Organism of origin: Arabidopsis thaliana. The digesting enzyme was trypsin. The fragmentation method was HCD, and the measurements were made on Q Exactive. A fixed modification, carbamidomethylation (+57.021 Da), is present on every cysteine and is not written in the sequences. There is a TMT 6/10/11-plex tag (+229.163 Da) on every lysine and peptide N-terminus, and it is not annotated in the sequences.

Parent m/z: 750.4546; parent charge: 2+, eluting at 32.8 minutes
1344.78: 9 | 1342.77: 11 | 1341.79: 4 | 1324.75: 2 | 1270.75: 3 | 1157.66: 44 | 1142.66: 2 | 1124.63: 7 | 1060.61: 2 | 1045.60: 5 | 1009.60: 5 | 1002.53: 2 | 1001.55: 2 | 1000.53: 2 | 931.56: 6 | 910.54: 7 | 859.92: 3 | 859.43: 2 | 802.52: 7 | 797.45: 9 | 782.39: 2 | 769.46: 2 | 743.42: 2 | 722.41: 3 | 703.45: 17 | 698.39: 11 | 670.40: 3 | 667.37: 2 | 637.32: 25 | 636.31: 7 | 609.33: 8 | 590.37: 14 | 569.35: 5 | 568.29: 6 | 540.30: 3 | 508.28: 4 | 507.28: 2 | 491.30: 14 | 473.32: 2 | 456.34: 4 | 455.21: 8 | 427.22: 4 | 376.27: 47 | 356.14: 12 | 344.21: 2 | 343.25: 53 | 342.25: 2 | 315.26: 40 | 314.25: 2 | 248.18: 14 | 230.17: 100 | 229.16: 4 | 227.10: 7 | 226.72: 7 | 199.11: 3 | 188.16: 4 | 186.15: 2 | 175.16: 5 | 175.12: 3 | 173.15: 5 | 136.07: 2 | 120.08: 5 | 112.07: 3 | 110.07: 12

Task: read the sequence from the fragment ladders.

Precursor neutral mass is 1498.895 Da (m/z 750.4546, charge state 2+).

y series, read from the C-terminus, starting from water plus a proton (19.018):
y1 376.27: +357.25 = K(+229.16)
y2 491.30: +115.03 = D
y3 590.37: +99.07 = V
y4 703.45: +113.08 = L/I
y5 802.52: +99.07 = V
y6 931.56: +129.04 = E
y7 1060.61: +129.05 = E
y8 1157.66: +97.05 = P
MH+ - last y ion: 342.24 = L/I with the terminal +229.16

With a proton (1.007) as the starting point, the b ladder from the N-terminus reads:
b1 343.25: +342.24 = L/I with the terminal +229.16
b3 569.35: +226.10 = possibly E + P
b4 698.39: +129.04 = E
b5 797.45: +99.06 = V
b6 910.54: +113.09 = L/I
b7 1009.60: +99.06 = V
b8 1124.63: +115.03 = D
Step from the final b ion to the whole peptide (MH+ - H2O): 357.26 = K(+229.16)

The spectrum matches LPEEVLVDK, whose calculated mass is 1498.901 Da. Note that the steps do not separate L from I.

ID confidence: very high, 99%
Peak assignments:
| m/z | ion |
|---|---|
| 199.11 | PE-CO internal |
| 227.10 | PE internal |
| 230.17 | cleaved tag |
| 315.26 | a1 |
| 343.25 | b1 |
| 356.14 | PEE internal |
| 376.27 | y1 |
| 455.21 | PEEV internal |
| 491.30 | y2 |
| 568.29 | PEEVL internal |
| 569.35 | b3 |
| 590.37 | y3 |
| 667.37 | PEEVLV internal |
| 670.40 | a4 |
| 698.39 | b4 |
| 703.45 | y4 |
| 769.46 | a5 |
| 797.45 | b5 |
| 802.52 | y5 |
| 910.54 | b6 |
| 931.56 | y6 |
| 1009.60 | b7 |
| 1060.61 | y7 |
| 1124.63 | b8 |
| 1157.66 | y8 |